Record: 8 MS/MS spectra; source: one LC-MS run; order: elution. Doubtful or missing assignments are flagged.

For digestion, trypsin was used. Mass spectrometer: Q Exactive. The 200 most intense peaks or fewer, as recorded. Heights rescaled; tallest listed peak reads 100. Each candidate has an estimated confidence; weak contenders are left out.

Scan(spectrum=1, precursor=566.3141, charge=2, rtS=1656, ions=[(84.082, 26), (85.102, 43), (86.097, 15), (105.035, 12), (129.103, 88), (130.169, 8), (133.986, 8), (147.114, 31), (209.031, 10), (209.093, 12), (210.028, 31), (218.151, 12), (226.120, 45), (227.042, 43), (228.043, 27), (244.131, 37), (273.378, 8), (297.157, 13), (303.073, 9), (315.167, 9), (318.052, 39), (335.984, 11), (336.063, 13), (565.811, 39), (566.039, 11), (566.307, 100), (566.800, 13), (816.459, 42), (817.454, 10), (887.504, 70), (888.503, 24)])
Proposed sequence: DKAGQATQLAK via the M+1 peak (85%); else none of these (15%)
Measured neutral mass: 1130.614 Da (M+1 peak)
Annotation:
imm(K-NH3) 84.082
imm(L/I) 86.097
y1-H2O 129.103
y1 147.114
y2 218.151
b2-H2O 226.120
b2 244.131
b3-H2O 297.157
b3 315.167
precursor²⁺ 565.811
precursor²⁺ isotope 566.307
y8 816.459
y9 887.504
y9 isotope 888.503

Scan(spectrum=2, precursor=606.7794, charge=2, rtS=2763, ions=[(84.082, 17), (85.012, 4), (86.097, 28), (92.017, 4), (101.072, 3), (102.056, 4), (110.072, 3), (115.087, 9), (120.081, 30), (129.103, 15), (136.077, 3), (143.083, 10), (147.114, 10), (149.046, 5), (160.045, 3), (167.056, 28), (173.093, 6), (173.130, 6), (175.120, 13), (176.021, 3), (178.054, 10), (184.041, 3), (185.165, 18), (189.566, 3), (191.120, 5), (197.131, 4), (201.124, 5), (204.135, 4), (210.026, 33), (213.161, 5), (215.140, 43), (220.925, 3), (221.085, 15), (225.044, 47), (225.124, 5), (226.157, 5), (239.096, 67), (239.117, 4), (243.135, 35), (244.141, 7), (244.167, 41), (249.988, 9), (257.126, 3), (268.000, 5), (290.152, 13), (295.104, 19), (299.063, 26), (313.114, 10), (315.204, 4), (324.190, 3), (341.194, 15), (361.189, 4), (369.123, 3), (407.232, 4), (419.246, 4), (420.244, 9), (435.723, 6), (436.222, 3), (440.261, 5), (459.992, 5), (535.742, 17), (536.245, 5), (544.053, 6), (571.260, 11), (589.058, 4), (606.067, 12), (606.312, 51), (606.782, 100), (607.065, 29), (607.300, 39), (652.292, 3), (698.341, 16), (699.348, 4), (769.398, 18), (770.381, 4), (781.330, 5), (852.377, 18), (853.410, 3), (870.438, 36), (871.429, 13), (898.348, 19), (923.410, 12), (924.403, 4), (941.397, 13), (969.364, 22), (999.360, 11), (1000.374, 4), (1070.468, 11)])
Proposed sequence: AAFAAEGEEAPK and a sodium ion in place of a proton (+21.982 Da), position not fixed by the fragments (90%)
Measured neutral mass: 1211.544 Da
Annotation:
imm(K-NH3) 84.082
imm(E) 102.056
a2 115.087
imm(F) 120.081
y1-H2O 129.103
b2 143.083
y1 147.114
y2-H2O 226.157
y2 244.167
b3 290.152
y3 315.204
b4 361.189
y10²⁺ 535.742
y10²⁺ isotope 536.245
y11²⁺ 571.260
precursor²⁺ 606.782
y6 652.292
y7 781.330
y8 852.377
b9 898.348
y9 923.410
y10 1070.468

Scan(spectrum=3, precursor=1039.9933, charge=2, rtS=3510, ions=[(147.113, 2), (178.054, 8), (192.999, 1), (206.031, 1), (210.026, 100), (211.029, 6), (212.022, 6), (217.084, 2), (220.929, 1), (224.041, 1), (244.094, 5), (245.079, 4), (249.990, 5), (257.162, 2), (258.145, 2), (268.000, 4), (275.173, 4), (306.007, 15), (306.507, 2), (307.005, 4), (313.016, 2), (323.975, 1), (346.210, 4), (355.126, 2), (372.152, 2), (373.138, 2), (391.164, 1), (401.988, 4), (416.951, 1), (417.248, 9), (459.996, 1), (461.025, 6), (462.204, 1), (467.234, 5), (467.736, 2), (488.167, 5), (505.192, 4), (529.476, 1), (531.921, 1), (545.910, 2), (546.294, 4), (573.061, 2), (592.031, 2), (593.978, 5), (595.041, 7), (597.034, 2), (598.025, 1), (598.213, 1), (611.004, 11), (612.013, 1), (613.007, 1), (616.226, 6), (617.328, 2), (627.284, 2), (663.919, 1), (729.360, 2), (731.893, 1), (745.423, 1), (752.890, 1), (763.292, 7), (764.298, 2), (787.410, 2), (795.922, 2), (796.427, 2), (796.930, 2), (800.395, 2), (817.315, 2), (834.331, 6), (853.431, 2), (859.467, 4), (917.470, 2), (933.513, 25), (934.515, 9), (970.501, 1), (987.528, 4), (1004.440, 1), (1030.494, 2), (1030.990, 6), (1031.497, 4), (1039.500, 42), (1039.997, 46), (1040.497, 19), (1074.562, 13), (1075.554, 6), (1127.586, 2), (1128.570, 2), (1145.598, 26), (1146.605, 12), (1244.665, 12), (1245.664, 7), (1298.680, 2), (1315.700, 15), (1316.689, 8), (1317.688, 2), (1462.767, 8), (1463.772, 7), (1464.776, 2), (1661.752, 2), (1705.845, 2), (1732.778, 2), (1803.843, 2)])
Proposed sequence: DEQDQFAVASQNKAEAAQK via the M+1 peak (99%)
Measured neutral mass: 2077.972 Da (M+1 peak)
Annotation:
y1 147.113
a2 217.084
internal QD 244.094
b2 245.079
y2-H2O 257.162
y2-NH3 258.145
y2 275.173
y3 346.210
b3-H2O 355.126
internal QDQ 372.152
b3 373.138
internal DQF 391.164
y4 417.248
internal DQFA 462.204
b4 488.167
y5 546.294
b5-H2O 598.213
b5 616.226
y6 617.328
y14²⁺ 731.893
y7 745.423
b6 763.292
b6 isotope 764.298
y15-NH3²⁺ 787.410
y15²⁺ 795.922
y15²⁺ isotope 796.427
y15²⁺ 2nd isotope 796.930
b7-NH3 817.315
b7 834.331
y16²⁺ 853.431
y8 859.467
y17²⁺ 917.470
y9-NH3 970.501
y9 987.528
b9 1004.440
precursor-H2O²⁺ 1030.494
precursor-NH3²⁺ 1030.990
precursor-NH3²⁺ isotope 1031.497
precursor²⁺ 1039.500
precursor²⁺ isotope 1039.997
precursor²⁺ 2nd isotope 1040.497
y10 1074.562
y11-H2O 1127.586
y11-NH3 1128.570
y11 1145.598
y11 isotope 1146.605
y12 1244.665
y12 isotope 1245.664
y13-NH3 1298.680
y13 1315.700
y14 1462.767
y14 isotope 1463.772
y14 2nd isotope 1464.776
b15 1661.752
y16 1705.845
b16 1732.778
b17 1803.843

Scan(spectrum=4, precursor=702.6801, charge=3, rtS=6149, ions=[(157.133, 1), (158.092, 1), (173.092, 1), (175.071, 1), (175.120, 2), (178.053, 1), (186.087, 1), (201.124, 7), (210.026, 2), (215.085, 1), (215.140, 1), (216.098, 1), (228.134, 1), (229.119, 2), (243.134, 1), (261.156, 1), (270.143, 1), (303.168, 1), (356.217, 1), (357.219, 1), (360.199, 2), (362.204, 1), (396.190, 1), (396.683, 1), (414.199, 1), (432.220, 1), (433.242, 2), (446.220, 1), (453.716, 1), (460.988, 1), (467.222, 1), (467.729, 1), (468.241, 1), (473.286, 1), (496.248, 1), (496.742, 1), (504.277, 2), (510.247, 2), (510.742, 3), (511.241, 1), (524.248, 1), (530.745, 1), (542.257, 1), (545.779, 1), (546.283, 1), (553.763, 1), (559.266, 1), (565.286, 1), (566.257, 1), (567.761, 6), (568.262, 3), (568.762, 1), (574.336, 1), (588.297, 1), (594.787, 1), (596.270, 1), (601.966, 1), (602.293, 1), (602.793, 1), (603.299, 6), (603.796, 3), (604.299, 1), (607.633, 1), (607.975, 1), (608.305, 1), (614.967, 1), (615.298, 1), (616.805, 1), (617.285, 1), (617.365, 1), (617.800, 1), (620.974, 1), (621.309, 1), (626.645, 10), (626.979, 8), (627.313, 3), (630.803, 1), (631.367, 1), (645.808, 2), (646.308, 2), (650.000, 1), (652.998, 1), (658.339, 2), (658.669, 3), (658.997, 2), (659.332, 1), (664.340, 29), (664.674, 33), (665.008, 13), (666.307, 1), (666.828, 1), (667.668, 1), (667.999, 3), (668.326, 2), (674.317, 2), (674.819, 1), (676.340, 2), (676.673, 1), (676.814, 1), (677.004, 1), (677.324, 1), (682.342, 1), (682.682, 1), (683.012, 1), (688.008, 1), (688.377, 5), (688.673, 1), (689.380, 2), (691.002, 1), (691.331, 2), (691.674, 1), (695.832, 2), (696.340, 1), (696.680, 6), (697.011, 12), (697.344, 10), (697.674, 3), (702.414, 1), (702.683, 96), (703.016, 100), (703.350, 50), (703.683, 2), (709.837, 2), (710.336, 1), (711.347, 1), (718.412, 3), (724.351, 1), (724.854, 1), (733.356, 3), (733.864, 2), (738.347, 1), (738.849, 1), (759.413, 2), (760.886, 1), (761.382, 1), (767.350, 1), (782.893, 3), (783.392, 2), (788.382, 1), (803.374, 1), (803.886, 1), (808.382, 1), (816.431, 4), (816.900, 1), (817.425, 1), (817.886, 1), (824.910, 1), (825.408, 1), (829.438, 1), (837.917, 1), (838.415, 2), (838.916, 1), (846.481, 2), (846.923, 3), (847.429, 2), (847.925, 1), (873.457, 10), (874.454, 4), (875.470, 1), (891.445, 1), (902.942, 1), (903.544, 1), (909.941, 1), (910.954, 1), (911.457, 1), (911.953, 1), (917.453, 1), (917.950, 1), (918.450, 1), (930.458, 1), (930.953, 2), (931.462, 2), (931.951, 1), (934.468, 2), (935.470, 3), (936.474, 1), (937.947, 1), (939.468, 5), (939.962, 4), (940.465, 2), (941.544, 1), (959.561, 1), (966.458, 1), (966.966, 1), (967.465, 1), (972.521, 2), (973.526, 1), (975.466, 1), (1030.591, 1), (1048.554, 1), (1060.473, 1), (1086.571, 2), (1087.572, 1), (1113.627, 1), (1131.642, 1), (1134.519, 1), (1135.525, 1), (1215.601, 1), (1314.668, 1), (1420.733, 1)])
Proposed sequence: unassigned
Measured neutral mass: 2105.018 Da

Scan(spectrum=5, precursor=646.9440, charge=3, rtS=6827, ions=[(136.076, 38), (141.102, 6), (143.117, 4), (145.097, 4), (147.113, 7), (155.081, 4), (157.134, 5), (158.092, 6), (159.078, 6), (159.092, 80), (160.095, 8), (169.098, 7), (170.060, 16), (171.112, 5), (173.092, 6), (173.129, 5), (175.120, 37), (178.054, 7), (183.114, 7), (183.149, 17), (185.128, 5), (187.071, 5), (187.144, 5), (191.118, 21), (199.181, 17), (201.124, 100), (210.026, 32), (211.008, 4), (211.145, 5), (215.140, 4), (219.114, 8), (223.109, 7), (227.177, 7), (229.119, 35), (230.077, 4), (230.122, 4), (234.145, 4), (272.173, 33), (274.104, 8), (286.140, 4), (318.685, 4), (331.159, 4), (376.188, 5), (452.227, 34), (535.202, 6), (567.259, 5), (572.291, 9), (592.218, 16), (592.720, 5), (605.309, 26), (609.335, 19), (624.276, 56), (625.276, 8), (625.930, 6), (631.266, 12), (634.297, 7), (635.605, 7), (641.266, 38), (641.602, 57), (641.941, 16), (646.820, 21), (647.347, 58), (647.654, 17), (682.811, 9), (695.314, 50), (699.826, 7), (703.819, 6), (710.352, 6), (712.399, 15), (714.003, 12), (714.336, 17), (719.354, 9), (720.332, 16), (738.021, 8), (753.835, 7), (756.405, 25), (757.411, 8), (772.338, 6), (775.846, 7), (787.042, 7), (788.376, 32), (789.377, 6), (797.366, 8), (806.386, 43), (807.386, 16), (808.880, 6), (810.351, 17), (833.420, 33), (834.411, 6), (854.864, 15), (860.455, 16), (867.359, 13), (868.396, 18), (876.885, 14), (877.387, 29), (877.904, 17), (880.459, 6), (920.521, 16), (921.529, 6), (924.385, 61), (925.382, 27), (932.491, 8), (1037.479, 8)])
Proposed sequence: WSDGSPVTAEDFAYSLR plus a calcium ion in place of two protons (+37.947 Da), site not determined (40%); else none of these (60%)
Measured neutral mass: 1937.810 Da
Annotation:
imm(Y) 136.076
y1-NH3 158.092
imm(W) 159.092
imm(W) isotope 160.095
y1 175.120
y5 609.335
precursor-NH3³⁺ 641.266
precursor-NH3³⁺ isotope 641.602
precursor-NH3³⁺ 2nd isotope 641.941
y12²⁺ 703.819
y6 756.405
y6 isotope 757.411
y14²⁺ 775.846

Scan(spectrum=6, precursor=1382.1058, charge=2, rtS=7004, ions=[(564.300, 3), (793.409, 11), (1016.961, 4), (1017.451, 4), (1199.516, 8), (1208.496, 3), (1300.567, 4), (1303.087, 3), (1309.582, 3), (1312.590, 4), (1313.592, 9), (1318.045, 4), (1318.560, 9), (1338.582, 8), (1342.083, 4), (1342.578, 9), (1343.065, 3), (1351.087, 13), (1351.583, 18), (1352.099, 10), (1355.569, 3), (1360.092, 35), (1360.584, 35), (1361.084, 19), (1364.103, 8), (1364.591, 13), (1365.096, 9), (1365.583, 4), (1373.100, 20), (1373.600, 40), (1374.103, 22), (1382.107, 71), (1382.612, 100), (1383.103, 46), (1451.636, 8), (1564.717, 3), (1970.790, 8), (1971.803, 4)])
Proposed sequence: GTGPAMTDLLGGQVDIMC[Carbamidomethyl]DQTTNTTK and a calcium ion in place of two protons (+37.947 Da), position not fixed by the fragments (40%); else none of these (60%)
Measured neutral mass: 2762.197 Da
Annotation:
y5 564.300
y7 793.409
y10 1199.516
y24²⁺ 1303.087
y11 1312.590
b14-H2O 1318.560
precursor-H2O²⁺ 1373.100
precursor-NH3²⁺ 1373.600
precursor-NH3²⁺ isotope 1374.103
precursor²⁺ 1382.107
precursor²⁺ isotope 1382.612
precursor²⁺ 2nd isotope 1383.103
b15 1451.636
b16 1564.717
b19 1970.790
b19 isotope 1971.803

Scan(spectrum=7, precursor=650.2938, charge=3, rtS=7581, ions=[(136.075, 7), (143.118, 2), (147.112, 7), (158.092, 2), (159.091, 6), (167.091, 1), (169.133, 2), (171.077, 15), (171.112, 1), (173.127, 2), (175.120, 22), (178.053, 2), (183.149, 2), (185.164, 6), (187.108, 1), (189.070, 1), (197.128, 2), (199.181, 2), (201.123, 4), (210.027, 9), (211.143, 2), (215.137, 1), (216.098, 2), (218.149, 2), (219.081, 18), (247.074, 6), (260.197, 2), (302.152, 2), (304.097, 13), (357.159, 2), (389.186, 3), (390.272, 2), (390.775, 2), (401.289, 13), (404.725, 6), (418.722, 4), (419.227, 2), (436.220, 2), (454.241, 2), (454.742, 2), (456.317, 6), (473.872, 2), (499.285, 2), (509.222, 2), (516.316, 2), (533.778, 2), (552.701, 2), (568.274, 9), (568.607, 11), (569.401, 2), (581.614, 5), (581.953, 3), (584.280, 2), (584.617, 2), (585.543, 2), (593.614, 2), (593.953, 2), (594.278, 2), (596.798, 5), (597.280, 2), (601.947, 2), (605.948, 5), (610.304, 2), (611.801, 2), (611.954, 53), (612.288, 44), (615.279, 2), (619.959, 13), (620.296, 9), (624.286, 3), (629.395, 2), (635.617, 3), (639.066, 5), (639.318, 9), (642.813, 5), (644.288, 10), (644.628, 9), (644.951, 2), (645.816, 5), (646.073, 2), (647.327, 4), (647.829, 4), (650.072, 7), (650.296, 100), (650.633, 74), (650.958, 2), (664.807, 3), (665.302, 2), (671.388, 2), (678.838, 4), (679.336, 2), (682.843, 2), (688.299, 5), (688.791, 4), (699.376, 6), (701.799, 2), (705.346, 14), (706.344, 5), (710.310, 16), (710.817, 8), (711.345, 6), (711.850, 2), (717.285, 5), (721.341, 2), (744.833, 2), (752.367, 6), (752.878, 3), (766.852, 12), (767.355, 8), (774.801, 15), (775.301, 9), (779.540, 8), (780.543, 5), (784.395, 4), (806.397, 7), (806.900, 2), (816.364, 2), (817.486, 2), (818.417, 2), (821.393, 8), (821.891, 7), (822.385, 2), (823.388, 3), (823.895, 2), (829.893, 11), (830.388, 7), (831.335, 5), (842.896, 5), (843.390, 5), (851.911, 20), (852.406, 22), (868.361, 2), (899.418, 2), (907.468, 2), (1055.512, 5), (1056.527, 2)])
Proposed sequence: no confident match
Measured neutral mass: 1947.860 Da

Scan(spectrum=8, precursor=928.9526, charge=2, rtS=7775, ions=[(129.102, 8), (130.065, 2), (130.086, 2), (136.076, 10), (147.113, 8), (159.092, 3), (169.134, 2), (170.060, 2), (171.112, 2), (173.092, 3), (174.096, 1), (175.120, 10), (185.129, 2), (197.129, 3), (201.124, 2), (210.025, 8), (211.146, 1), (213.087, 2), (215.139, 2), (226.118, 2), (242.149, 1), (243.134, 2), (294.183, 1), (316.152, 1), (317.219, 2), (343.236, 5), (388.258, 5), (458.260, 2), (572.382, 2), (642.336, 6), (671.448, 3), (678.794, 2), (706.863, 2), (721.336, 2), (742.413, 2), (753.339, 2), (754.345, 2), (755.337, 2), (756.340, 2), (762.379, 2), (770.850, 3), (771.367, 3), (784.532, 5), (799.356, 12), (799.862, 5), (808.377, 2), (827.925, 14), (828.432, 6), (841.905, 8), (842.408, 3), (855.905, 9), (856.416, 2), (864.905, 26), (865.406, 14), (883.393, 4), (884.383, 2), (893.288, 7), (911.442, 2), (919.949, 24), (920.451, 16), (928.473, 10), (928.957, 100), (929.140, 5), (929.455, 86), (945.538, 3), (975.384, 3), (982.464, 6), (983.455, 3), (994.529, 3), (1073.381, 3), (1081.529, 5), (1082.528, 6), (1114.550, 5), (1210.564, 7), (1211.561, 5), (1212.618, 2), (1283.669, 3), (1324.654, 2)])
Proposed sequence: SDIEEAFAGDIVALAGLK and a calcium ion in place of two protons (+37.947 Da), position not fixed by the fragments (90%)
Measured neutral mass: 1855.891 Da
Annotation:
y1-H2O 129.102
y1-NH3 130.086
y1 147.113
internal LAG 242.149
b3 316.152
y3 317.219
y4 388.258
y6 572.382
y13²⁺ 642.336
y7 671.448
y14²⁺ 706.863
y15-H2O²⁺ 762.379
y8 784.532
y16²⁺ 827.925
y16²⁺ isotope 828.432
precursor-H2O²⁺ 919.949
precursor-H2O²⁺ isotope 920.451
precursor²⁺ 928.957
precursor²⁺ isotope 929.455
y10 994.529
b10 1073.381
y12 1212.618
y13 1283.669